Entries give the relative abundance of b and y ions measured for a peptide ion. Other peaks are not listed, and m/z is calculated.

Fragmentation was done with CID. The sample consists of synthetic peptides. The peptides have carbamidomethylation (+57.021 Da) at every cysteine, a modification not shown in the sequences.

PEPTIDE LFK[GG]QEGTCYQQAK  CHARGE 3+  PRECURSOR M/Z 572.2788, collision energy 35
218.150 <2> (y2)
261.160 <14> (b2)
319.169 <2> (y5^2+)
346.208 <4> (y3)
380.703 <2> (b5^2+)
399.184 <13> (y6^2+)
409.214 <2> (b6^2+)
449.708 <7> (y7^2+)
459.738 <7> (b7^2+)
474.267 <11> (y4)
478.219 <6> (y8^2+)
503.298 <11> (b3)
539.753 <6> (b8^2+)
542.740 <5> (y9^2+)
606.769 <5> (y10^2+)
621.285 <4> (b9^2+)
631.356 <5> (b4)
637.330 <23> (y5)
685.314 <3> (b10^2+)
727.838 <100> (y11^2+)
749.343 <4> (b11^2+)
760.399 <6> (b5)
784.862 <4> (b12^2+)
797.361 <18> (y6)
801.372 <18> (y12^2+)
817.420 <3> (b6)
898.409 <2> (y7)
918.468 <3> (b7)
955.430 <2> (y8)

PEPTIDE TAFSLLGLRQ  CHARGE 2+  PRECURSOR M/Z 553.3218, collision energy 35
173.092 <2> (b2)
293.687 <2> (y5^2+)
303.178 <34> (y2)
320.160 <2> (b3)
407.193 <6> (b4)
416.262 <18> (y3)
467.279 <28> (y8^2+)
473.283 <98> (y4)
480.287 <53> (b9^2+)
502.798 <30> (y9^2+)
520.277 <22> (b5)
586.367 <55> (y5)
633.361 <44> (b6)
690.382 <9> (b7)
699.451 <8> (y6)
786.483 <18> (y7)
803.466 <20> (b8)
933.552 <8> (y8)
959.567 <100> (b9)

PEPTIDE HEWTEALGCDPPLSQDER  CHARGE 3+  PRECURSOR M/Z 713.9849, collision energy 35
227.098 <2> (b3^2+)
267.109 <1> (b2)
274.127 <1> (y4^2+)
277.622 <1> (b4^2+)
304.162 <11> (y2)
317.643 <2> (y5^2+)
342.143 <3> (b5^2+)
419.188 <5> (y3)
422.712 <1> (y7^2+)
434.203 <8> (b7^2+)
453.188 <5> (b3)
462.714 <15> (b8^2+)
471.238 <100> (y8^2+)
528.751 <15> (y9^2+)
542.729 <10> (b9^2+)
547.247 <8> (y4)
554.236 <4> (b4)
600.243 <25> (b10^2+)
608.767 <13> (y10^2+)
634.279 <40> (y5)
637.278 <28> (y11^2+)
648.769 <15> (b11^2+)
683.278 <22> (b5)
693.820 <23> (y12^2+)
697.296 <31> (b12^2+)
729.338 <4> (y13^2+)
747.363 <4> (y6)
753.838 <17> (b13^2+)
754.315 <41> (b6)
793.859 <2> (y14^2+)
797.354 <9> (b14^2+)
844.416 <19> (y7)
861.383 <10> (b15^2+)
867.400 <36> (b7)
918.896 <4> (b16^2+)
924.421 <10> (b8)
937.423 <3> (y16^2+)
941.469 <46> (y8)
983.418 <7> (b17^2+)
1001.944 <5> (y17^2+)
1056.496 <11> (y9)
1084.452 <5> (b9)
1199.479 <33> (b10)
1216.526 <5> (y10)
1273.548 <4> (y11)

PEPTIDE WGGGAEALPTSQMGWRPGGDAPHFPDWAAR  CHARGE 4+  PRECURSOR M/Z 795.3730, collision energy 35
429.188 <11> (b5)
500.243 <32> (y8^2+)
503.272 <26> (y4)
548.770 <11> (y9^2+)
558.231 <11> (b6)
584.288 <47> (y10^2+)
612.629 <21> (y16^3+)
629.268 <11> (b7)
715.352 <53> (y6)
742.352 <42> (b8)
747.350 <26> (y14^2+)
773.024 <5> (b23^3+)
780.696 <11> (y21^3+)
822.047 <11> (b24^3+)
825.400 <5> (y15^2+)
850.741 <100> (y23^3+)
862.421 <32> (y7)
874.420 <100> (y24^3+)
892.740 <11> (b26^3+)
917.435 <74> (y25^3+)
918.440 <84> (y16^2+)
941.114 <37> (y26^3+)
946.951 <11> (y17^2+)
960.121 <16> (y27^3+)
979.128 <58> (y28^3+)
998.135 <32> (y29^3+)
999.480 <11> (y8)
1006.458 <32> (b20^2+)
1012.471 <16> (y18^2+)
1120.016 <11> (y20^2+)
1170.540 <5> (y21^2+)
1219.066 <47> (y22^2+)

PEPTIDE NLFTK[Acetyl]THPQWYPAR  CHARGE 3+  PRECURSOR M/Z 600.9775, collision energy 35
228.134 <5> (b2)
375.203 <6> (b3)
459.235 <3> (y7^2+)
476.250 <1> (b4)
527.765 <1> (y8^2+)
578.288 <9> (y9^2+)
646.356 <1> (b5)
663.341 <5> (y10^2+)
713.865 <23> (y11^2+)
778.388 <5> (b12^2+)
787.399 <100> (y12^2+)